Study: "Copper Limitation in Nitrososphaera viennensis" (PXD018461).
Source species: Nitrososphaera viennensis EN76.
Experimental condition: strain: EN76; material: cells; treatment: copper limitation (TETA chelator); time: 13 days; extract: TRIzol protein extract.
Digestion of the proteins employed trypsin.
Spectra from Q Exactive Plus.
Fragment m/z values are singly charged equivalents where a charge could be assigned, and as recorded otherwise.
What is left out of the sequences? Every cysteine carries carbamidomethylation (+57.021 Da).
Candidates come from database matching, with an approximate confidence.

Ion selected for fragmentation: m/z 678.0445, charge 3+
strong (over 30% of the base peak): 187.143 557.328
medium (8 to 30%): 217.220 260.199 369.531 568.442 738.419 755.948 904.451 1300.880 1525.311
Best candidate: VRPQEKAPNGAEVVPAEIK 0.60
Neutral mass: 2031.112 Da
Assigned peaks: 260.20 -> y2, 557.33 -> y5, 738.42 -> b6